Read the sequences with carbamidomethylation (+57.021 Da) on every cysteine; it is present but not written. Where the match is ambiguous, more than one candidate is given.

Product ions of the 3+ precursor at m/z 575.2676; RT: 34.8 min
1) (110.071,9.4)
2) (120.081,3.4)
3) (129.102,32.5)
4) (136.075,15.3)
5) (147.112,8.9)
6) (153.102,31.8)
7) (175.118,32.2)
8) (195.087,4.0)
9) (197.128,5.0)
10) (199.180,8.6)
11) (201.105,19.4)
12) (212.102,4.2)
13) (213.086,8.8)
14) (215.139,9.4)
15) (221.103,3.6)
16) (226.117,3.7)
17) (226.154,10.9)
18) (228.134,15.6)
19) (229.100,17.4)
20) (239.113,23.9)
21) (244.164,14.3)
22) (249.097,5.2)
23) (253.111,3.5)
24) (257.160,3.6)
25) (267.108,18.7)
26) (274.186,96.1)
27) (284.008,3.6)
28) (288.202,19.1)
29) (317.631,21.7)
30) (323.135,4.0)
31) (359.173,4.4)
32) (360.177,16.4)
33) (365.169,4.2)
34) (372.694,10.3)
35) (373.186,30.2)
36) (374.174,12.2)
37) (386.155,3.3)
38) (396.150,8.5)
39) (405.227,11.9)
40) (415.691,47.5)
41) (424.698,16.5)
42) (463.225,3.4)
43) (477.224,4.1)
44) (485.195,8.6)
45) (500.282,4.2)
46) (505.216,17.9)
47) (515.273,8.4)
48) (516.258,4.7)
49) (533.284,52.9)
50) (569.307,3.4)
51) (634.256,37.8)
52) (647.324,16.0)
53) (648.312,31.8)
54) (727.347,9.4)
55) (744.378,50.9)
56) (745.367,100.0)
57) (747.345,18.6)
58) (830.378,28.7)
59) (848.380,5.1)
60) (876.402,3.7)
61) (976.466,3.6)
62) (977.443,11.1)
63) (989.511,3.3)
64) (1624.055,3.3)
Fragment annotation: 110.071 Imm-H, 175.118 y1, 197.128 int(IT-18), 201.105 int(MP-28), 213.086 int(PN[Deamidated]), 215.139 int(IT), 221.103 b2-18, 229.100 int(MP), 239.113 b2, 249.097 int(HE-18), 253.111 b4^2, 257.160 y2-17, 267.108 int(HE), 274.186 y2, 317.631 b5^2, 359.173 int(QMV), 365.169 b6-18^2, 373.186 y6^2, 374.174 b6^2, 396.150 int(EHE), 405.227 y3, 415.691 b7-18^2, 424.698 b7^2, 505.216 b4, 515.273 y4-18, 516.258 y4-17, 533.284 y4, 634.256 b5, 648.312 y5, 745.367 y6, 747.345 b6, 830.378 b7-18, 848.380 b7, 876.402 y7, 977.443 y8
Sequences that fit:
#1 THEHEITMPN[Deamidated]QMVR, firm, 99%
Calculated mass: 1722.7818 Da; Share of listed intensity explained: 70%; Bonds covered: 11 of 13; From protein: Gamma-aminobutyric acid receptor subunit epsilon (GABRE, P78334); Position in protein: 163-176; Precursor neutral mass: 1722.781 Da

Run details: Sample from Homo sapiens. The protease used was trypsin. Frag. method: HCD.